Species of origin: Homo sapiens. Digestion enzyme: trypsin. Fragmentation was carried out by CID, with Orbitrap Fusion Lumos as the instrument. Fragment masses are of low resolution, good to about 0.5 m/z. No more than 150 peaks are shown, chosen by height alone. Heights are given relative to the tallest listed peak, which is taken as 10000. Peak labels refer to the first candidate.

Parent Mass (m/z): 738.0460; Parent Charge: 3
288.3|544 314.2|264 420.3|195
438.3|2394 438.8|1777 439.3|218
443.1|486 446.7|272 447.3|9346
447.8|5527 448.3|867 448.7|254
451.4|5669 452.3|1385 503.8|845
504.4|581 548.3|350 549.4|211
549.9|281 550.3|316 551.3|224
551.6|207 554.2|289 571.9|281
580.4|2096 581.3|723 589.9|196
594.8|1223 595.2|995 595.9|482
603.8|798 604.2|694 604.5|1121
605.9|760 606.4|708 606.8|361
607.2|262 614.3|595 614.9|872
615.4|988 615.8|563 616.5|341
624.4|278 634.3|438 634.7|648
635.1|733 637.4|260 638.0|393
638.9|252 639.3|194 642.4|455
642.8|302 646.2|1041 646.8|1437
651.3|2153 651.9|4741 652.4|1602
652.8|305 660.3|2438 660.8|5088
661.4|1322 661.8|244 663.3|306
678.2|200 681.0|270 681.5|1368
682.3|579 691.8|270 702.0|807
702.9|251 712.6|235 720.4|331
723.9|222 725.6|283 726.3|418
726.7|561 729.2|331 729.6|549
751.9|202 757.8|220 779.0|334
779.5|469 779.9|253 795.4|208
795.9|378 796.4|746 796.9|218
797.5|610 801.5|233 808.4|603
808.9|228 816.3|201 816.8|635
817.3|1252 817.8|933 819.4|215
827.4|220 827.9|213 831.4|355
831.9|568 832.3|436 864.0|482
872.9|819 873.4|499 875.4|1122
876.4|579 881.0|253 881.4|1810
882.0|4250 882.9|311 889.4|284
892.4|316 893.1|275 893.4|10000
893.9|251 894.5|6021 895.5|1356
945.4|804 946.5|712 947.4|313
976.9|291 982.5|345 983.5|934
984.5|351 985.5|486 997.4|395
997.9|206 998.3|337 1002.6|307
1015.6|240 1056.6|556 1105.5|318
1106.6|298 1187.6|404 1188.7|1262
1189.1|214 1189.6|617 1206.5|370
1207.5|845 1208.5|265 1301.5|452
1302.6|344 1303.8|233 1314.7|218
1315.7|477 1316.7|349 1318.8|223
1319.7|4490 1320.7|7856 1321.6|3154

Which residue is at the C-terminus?
Lysine, K.

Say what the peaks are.
- 451.4: y1 +K(tmtpro)
- 580.4: y2 +E
- 681.5: y3 +T
- 796.4: y4 +D
- 893.4: y5 +P
- 447.3: y5^2+
- 503.8: y6^2+ +L
- 646.2: b5
- 945.4: b8 +ADI
- 1105.5: b9 +C(cam)
- 1319.7: b11 +TL
- 660.3: b11^2+
- 817.3: b14^2+ +PDT
- 881.4: b15^2+ +E
- 875.4: y5-18
- 594.8: b10-18^2+
- 651.3: b11-18^2+ or y14^3+
- 452.3: y1 isotope
- 581.3: y2 isotope
- 682.3: y3 isotope
- 876.4: y5-18 isotope

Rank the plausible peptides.
#1 LFTFHADIC(cam)TLPDTEK(tmtpro) (99%)

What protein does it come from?
Albumin (ALB, P02769, Bos taurus), residues 529 to 544.

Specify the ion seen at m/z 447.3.
It is y5^2+ at m/z 447.3: the last 5 residues (PDTEK), charge 2+.